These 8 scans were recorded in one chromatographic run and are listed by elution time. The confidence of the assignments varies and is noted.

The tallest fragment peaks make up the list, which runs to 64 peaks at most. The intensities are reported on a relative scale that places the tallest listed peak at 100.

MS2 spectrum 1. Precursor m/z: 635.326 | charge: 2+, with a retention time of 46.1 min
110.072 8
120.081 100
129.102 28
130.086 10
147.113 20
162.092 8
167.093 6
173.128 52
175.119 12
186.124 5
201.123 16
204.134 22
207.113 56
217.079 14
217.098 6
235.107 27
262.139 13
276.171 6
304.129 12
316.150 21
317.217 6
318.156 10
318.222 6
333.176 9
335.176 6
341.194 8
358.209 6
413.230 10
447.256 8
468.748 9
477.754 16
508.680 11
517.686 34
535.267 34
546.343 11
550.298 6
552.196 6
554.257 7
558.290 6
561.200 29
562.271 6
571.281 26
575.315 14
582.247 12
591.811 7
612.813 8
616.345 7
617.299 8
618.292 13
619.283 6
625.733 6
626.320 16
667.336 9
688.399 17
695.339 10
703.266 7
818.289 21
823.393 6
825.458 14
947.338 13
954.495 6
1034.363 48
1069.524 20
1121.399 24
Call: SIDEHIQK[Carbamidomethyl]DK
Confidence in the match: 0.70
Neutral mass: 1268.637 Da
Fragment ions: {"110.072": "immonium H", "129.102": "y(1)-H2O", "130.086": "y(1)-NH3", "147.113": "y(1)", "173.128": "a(2)", "201.123": "b(2)", "262.139": "y(2)", "316.150": "b(3)", "413.230": "y(6)^2", "447.256": "y(3)", "468.748": "y(7)-H2O^2", "477.754": "y(7)^2", "535.267": "y(8)^2", "554.257": "a(5)", "558.290": "y(4)-NH3", "562.271": "b(9)^2", "575.315": "y(4)", "582.247": "b(5)", "591.811": "y(9)^2", "626.320": "p-H2O^2", "667.336": "a(6)", "688.399": "y(5)", "695.339": "b(6)", "823.393": "b(7)", "825.458": "y(6)", "954.495": "y(7)", "1069.524": "y(8)"}

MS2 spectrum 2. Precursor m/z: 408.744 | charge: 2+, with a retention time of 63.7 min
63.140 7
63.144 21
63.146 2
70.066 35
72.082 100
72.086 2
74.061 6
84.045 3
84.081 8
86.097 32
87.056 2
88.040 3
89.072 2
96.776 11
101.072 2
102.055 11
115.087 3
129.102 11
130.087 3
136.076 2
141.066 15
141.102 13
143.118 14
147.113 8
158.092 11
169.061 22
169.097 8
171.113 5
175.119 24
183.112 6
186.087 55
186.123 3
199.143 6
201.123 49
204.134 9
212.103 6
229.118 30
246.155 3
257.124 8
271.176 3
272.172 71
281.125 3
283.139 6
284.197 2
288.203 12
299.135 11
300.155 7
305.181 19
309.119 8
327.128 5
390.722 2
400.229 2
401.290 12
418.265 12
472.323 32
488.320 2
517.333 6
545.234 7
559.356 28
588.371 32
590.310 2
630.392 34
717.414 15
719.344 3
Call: VEAVLTGK
Confidence in the match: 0.99
Formula: C36H65N9O12 | Bonds covered: 7 of 7 | Neutral mass: 815.473 Da
Fragment ions: {"72.082": "immonium V", "74.061": "immonium T", "84.045": "immonium E-H2O", "84.081": "immonium K-NH3", "86.097": "immonium L/I", "102.055": "immonium E", "129.102": "y(1)-H2O", "130.087": "y(1)-NH3", "147.113": "y(1)", "186.123": "y(2)-H2O", "201.123": "a(2)", "204.134": "y(2)", "229.118": "b(2)", "284.197": "AVL internal", "300.155": "b(3)", "305.181": "y(3)", "400.229": "p-NH3^2", "418.265": "y(4)", "517.333": "y(5)", "588.371": "y(6)", "717.414": "y(7)"}

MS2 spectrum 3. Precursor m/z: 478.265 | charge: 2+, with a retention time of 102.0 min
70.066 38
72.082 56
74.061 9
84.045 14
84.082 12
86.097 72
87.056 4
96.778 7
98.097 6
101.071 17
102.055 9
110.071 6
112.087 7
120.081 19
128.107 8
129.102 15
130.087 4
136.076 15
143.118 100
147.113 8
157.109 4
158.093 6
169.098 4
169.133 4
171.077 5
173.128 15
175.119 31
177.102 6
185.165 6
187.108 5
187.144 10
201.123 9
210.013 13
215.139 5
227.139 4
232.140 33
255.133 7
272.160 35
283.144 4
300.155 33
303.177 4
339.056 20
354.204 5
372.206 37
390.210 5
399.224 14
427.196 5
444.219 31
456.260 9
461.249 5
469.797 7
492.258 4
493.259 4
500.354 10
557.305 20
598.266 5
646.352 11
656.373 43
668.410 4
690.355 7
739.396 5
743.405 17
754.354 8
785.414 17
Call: [Carbamidomethyl]-LEVIPDGR
Confidence in the match: 0.85
Formula: C41H70N12O14 | Bonds covered: 6 of 7 | Neutral mass: 954.515 Da
Fragment ions: {"70.066": "immonium P", "72.082": "immonium V", "84.045": "immonium E-H2O", "86.097": "immonium L/I", "102.055": "immonium E", "112.087": "immonium R-NH3", "143.118": "a(1)", "157.109": "y(1)-H2O", "158.093": "y(1)-NH3", "175.119": "y(1)", "232.140": "y(2)", "272.160": "a(2)", "300.155": "b(2)", "399.224": "b(3)", "427.196": "y(4)-NH3", "444.219": "y(4)", "557.305": "y(5)", "656.373": "y(6)", "785.414": "y(7)"}

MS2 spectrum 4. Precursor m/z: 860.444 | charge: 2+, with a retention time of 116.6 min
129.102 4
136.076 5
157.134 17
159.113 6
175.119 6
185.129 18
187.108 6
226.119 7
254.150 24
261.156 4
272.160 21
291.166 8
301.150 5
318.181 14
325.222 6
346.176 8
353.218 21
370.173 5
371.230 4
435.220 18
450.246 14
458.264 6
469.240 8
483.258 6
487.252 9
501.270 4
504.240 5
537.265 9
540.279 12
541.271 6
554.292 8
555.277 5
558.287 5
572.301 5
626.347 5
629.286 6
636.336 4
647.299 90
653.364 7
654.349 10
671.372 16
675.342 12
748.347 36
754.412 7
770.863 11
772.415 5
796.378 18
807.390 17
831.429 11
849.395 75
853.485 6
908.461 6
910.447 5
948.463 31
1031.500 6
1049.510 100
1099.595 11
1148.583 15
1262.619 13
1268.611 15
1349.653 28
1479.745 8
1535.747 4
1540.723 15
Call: no reliable match
Neutral mass: 1718.873 Da

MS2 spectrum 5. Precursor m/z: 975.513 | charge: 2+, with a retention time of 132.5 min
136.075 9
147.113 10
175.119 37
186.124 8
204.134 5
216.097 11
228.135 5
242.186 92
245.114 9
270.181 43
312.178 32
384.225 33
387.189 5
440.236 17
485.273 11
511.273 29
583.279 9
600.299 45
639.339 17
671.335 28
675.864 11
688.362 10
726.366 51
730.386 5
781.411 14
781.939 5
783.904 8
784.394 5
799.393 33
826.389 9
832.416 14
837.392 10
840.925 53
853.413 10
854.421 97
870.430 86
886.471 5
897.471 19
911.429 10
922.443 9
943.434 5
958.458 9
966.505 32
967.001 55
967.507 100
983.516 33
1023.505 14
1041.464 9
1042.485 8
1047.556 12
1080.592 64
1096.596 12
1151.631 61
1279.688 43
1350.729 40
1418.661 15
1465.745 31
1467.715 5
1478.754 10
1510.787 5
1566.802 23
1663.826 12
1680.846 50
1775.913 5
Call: [Carbamidomethyl]-VLNTDAQALIQSQAQHR
Confidence in the match: 0.75
Neutral mass: 1949.011 Da
Fragment ions: {"175.119": "y(1)", "216.097": "NT internal", "228.135": "LN internal", "242.186": "a(2)", "270.181": "b(2)", "312.178": "y(2)", "384.225": "b(3)", "440.236": "y(3)", "485.273": "b(4)", "511.273": "y(4)", "583.279": "b(5)-NH3", "600.299": "b(5)", "639.339": "y(5)", "671.335": "b(6)", "675.864": "y(12)^2", "726.366": "y(6)", "783.904": "y(14)^2", "799.393": "b(7)", "832.416": "y(15)-NH3^2", "837.392": "y(7)-NH3", "840.925": "y(15)^2", "853.413": "b(8)-NH3", "854.421": "y(7)", "870.430": "b(8)", "897.471": "y(16)^2", "966.505": "p-H2O^2", "967.001": "p-NH3^2", "967.507": "y(8)", "983.516": "b(9)", "1080.592": "y(9)", "1096.596": "b(10)", "1151.631": "y(10)", "1279.688": "y(11)", "1350.729": "y(12)", "1465.745": "y(13)", "1510.787": "b(14)", "1566.802": "y(14)", "1663.826": "y(15)-NH3", "1680.846": "y(15)", "1775.913": "b(16)"}

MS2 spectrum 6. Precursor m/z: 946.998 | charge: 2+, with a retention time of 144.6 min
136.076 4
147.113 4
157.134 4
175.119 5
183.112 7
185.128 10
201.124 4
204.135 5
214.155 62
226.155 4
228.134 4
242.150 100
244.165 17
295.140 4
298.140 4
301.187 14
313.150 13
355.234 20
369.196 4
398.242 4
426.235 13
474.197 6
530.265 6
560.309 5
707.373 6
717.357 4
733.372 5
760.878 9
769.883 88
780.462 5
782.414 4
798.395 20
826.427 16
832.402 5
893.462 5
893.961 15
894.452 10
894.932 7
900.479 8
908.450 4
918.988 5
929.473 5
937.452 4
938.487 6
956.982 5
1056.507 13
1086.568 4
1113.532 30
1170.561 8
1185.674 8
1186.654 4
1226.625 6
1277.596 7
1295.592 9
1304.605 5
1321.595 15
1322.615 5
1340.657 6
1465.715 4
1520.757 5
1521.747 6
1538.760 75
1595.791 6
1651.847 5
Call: [Carbamidomethyl]-ALIPTNIGPHDFQSTPK
Confidence in the match: 0.75
Neutral mass: 1891.981 Da
Fragment ions: {"147.113": "y(1)", "214.155": "a(2)", "226.155": "y(2)-H2O", "228.134": "NI internal", "242.150": "b(2)", "244.165": "y(2)", "295.140": "PTN-H2O internal", "313.150": "PTN internal", "355.234": "b(3)", "426.235": "IPTN internal", "560.309": "y(5)", "707.373": "y(6)", "760.878": "y(14)-H2O^2", "769.883": "y(14)^2", "780.462": "b(7)", "826.427": "y(15)^2", "938.487": "p-NH3^2", "1056.507": "y(9)", "1113.532": "y(10)", "1226.625": "y(11)", "1340.657": "y(12)", "1520.757": "y(14)-H2O", "1538.760": "y(14)", "1651.847": "y(15)"}

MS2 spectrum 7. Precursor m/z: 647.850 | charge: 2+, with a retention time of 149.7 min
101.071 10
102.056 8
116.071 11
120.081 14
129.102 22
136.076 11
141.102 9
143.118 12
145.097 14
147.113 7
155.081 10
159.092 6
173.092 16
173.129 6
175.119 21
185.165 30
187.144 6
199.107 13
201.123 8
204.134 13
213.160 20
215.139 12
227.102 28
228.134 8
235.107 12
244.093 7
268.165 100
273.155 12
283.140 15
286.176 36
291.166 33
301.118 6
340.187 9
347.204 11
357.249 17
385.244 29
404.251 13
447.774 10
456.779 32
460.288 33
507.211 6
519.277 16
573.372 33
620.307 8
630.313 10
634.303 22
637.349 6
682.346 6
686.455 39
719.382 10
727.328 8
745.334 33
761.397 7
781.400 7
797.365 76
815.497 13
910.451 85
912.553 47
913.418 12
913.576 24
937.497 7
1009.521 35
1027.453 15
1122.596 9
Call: no reliable match
Neutral mass: 1293.685 Da

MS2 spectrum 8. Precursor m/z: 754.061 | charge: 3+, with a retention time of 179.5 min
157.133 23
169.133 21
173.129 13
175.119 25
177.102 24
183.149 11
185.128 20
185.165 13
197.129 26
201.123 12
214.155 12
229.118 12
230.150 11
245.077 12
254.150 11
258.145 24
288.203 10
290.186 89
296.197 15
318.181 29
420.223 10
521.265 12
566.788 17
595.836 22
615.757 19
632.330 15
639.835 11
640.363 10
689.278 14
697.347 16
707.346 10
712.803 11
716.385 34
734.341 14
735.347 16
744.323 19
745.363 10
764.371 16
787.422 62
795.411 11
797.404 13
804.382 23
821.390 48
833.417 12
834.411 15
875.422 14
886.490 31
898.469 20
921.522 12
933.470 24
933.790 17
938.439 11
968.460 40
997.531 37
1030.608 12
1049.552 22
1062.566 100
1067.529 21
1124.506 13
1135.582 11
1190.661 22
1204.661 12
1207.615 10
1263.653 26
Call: [Carbamidomethyl]-KLIDQDQVPVVFGGWTSASR
Confidence in the match: 0.30
Close rivals: K[Carbamidomethyl]LIDQDQVPVVFGGWTSASR (0.15); KLIDQD[Carbamidomethyl]QVPVVFGGWTSASR (0.10); KLID[Carbamidomethyl]QDQVPVVFGGWTSASR (0.10)
Neutral mass: 2259.161 Da
Fragment ions for the first candidate: {"175.119": "y(1)", "296.197": "VPV internal", "420.223": "y(4)", "521.265": "y(5)", "632.330": "y(12)^2", "707.346": "y(6)", "764.371": "y(7)", "821.390": "y(8)", "898.469": "b(7)", "968.460": "y(9)", "997.531": "b(8)", "1067.529": "y(10)", "1263.653": "y(12)"}

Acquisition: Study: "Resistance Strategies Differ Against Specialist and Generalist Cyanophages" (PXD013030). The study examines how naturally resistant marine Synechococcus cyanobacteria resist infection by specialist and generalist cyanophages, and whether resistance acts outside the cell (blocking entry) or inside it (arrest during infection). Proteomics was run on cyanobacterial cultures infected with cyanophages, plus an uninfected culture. Sample details: organism: Synechococcus; treatment: cyanophage infection. The digestion used trypsin. Spectra were recorded on Q Exactive using HCD fragmentation.